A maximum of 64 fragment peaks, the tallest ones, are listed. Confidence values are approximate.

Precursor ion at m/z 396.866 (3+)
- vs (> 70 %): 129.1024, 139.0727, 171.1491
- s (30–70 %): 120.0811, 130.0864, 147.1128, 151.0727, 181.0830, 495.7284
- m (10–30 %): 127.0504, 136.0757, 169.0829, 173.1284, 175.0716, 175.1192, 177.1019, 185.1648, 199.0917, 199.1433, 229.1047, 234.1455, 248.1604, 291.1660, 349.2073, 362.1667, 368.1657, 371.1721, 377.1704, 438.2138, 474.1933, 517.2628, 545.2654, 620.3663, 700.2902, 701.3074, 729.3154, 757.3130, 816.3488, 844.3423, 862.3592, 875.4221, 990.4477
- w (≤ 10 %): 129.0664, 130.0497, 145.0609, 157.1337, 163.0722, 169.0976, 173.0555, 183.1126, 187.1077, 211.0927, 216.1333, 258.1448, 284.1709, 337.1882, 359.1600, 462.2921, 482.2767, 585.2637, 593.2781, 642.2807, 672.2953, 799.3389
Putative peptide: VVDSDRPEGSK 99%
Modified residues: none
Chemical formula: C48H81N15O20
Monoisotopic mass: 1187.5782 Da
Neutral mass: 1187.576 Da
Order not shown by the fragments: S4-D5, P7-E8
Matched peaks:
  129.1024 y1-H2O
  171.1491 a2
  130.0864 y1-NH3
  147.1128 y1
  495.7284 y9 2+
  438.2138 y8 2+
  291.1660 y3
  990.4477 y9
  545.2654 y10 2+
  234.1455 y2
  875.4221 y8
  474.1933 DSDR internal
  517.2628 y5
  199.1433 b2
  337.1882 y6 2+
  216.1333 y2-H2O

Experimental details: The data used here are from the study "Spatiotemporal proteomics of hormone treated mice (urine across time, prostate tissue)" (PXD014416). This sample is of Mus musculus origin. Recorded for this sample: material: prostate; treatment: untreated; time: 8 weeks. The sample was digested using trypsin. Which instrument and fragmentation? Q Exactive and HCD.